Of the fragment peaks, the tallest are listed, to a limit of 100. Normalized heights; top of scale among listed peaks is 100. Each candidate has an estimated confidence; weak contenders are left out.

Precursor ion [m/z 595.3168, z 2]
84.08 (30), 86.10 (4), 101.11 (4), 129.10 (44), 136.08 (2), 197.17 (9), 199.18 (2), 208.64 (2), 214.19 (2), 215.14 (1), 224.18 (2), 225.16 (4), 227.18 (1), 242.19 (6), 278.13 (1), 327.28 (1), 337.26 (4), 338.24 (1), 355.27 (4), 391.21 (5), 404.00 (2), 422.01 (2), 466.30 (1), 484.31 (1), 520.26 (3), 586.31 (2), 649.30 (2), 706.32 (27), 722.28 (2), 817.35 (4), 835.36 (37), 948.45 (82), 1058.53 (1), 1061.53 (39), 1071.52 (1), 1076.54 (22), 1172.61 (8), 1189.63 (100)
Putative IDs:
* KLLEGEECRL: 75%
* KLLEGEECRI: 20%
The sequence fits with Ile and with Leu.
Observed mass: 1188.619 Da
Fragment annotation under the best match: 84.08: imm(K-17), 86.10: imm(L/I), 101.11: a(1), 199.18: internal-LL-28, 214.19: a(2), 224.18: b(2)-18, 225.16: b(2)-17, 227.18: internal-LL, 242.19: b(2), 327.28: a(3), 337.26: b(3)-18, 338.24: b(3)-17, 355.27: b(3), 391.21: y(3), 466.30: b(4)-18, 484.31: b(4), 520.26: y(4), 586.31: prec-18(2+), 649.30: y(5), 706.32: y(6), 817.35: y(7)-18, 835.36: y(7), 948.45: y(8), 1058.53: b(9), 1061.53: y(9), 1189.63: prec

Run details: Species: Homo sapiens. Survey of the MHC class I immunopeptidome of primary high-grade serous ovarian cancer tumors to find tumor-specific antigens, including those from non-exonic and aberrantly expressed sequences. Each tumor was analysed separately, with some tumors injected twice; there are no treatment or control groups. Conditions of this sample: material: ovarian tumor tissue; clinical group: high-grade serous ovarian carcinoma; extract: MHC class I immunoprecipitated peptides (W6/32). Which protease was used? None; the peptides were measured undigested. The instrument was Q Exactive HF.